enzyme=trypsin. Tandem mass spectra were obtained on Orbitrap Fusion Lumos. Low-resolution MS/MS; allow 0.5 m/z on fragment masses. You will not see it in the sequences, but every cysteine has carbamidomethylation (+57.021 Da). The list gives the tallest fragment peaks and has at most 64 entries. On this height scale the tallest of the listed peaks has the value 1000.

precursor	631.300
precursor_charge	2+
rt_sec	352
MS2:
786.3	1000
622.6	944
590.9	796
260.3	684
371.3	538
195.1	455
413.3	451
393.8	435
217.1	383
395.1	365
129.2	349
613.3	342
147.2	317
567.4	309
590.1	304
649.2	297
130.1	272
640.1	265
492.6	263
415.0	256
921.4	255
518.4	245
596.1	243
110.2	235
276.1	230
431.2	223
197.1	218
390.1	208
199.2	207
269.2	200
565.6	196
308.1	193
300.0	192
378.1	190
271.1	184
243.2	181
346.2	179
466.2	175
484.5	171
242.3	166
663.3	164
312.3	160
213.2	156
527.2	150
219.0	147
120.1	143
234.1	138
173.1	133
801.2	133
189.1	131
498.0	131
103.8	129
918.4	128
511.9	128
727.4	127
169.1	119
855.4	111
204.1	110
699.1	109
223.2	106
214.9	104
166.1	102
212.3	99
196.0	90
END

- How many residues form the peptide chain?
  10 residues.

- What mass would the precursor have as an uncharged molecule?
  It comes to 1260.585 Da, via (m/z − 1.00728) × 2.

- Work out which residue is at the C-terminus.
  It is lysine (K).

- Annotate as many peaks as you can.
    110.2 immonium H
  129.2 y1-H2O
  147.2 y1
  243.2 y2-NH3
  260.3 y2
  276.1 b2
  346.2 b3-NH3
  393.8 y6++
  518.4 y4
  567.4 y9++
  613.3 b5
  622.6 precursor-H2O++
  649.2 y5
  727.4 b6-NH3
  786.3 y6
  855.4 b7-H2O

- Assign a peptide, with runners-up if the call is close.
  QM[+15.9949]SIHMEELK
ID confidence: near certain